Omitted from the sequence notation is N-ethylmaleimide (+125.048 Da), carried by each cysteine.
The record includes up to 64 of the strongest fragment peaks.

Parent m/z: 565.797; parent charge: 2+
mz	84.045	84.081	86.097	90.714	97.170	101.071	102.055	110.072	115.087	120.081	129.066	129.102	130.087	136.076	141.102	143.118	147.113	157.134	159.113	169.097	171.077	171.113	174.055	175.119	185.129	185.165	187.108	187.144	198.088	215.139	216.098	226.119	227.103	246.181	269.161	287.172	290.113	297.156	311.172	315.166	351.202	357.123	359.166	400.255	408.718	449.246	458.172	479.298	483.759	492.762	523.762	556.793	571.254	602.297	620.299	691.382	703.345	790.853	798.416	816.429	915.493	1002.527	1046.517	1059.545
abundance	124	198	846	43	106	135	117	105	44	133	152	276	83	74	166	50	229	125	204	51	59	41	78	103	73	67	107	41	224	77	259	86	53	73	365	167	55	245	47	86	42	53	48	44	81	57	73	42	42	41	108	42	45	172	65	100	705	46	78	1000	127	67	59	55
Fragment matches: y1 +K 147.113 | y2 +V 246.181 | y4 +CQ 602.297 | y5 +T 703.345 | y6 +L 816.429 | y6 2+ 408.718 | y7 +V 915.493 | y8 +S 1002.527 | y9 +G 1059.545 | b2 +AG 129.066 | b3 +S 216.098 | b4 +V 315.166 | y1-H2O 129.102 | y1-NH3 130.087 | y6-H2O 798.416 | y7-H2O 2+ 449.246 | y8-H2O 2+ 492.762 | b3-H2O 198.088 | b4-H2O 297.156 | a2 101.071 | a4 287.172 | parent-H2O 2+ 556.793 | internal-SV-CO 159.113 | internal-SV-H2O 169.097 | internal-SV 187.108 | internal-LT-CO 187.144 | internal-LT 215.139 | internal-CQ 357.123 | internal-TCQ 458.172 | internal-LTCQ 571.254 | Imm-Q-NH3 84.045 | Imm-K-NH3 84.081 | Imm-L/I 86.097
ID: AGSVLTCQVK
Confidence: 0.99
Modifications: only the fixed ones | Matched intensity: 70% | Taxon: Drosophila melanogaster | Measured neutral mass: 1129.579 Da | Order not fixed by the main ion series: C7-Q8

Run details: The sample material stems from Drosophila melanogaster. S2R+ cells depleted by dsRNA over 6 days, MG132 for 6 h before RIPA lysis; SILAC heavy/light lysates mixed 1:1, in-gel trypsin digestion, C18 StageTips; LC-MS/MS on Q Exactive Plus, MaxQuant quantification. Conditions of this sample: strain: S2R+; material: cells; genotype: control knockdown (lacZ dsRNA). The digestion used trypsin. The mass spectrometer used was Q Exactive Plus, with HCD as the fragmentation method.